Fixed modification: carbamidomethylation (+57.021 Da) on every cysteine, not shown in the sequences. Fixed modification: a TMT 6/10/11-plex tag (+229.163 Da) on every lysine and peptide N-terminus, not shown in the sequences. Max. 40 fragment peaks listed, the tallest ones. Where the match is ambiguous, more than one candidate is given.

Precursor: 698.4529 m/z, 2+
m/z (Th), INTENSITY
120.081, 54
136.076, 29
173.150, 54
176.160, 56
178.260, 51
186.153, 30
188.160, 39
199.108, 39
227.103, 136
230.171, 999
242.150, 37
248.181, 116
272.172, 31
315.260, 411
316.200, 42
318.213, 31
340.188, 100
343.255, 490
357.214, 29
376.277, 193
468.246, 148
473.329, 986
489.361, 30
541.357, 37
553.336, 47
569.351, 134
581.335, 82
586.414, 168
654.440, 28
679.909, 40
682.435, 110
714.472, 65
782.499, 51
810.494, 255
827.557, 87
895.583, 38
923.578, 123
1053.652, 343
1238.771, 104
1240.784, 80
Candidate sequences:
1. LPELQLPK (confidence 99%)
Error: +0.7 ppm | Observed mass: 1394.891 Da
Matched peaks: y1 (376.277), y2 (473.329), y3 (586.414), y4 (714.472), y5 (827.557), y7 (1053.652), b1 (343.255), b3 (569.351), b4 (682.435), b5 (810.494), b6 (923.578), a1 (315.260), a3 (541.357), a4 (654.440), a5 (782.499), a6 (895.583), int PE-CO (199.108), int PE (227.103), int LQ (242.150), int PEL (340.188), int PELQ (468.246), tag ion (230.171)

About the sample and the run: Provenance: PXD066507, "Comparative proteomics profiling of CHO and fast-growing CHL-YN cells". The sample was obtained from Cricetulus griseus. Sample conditions: tmt channels: CHO-K1-IgG cells, CHL-YN-IgG cells, lung tissue (triplicates); fraction: 24. Protease used: trypsin. Run on Orbitrap Fusion Lumos, fragmented with HCD.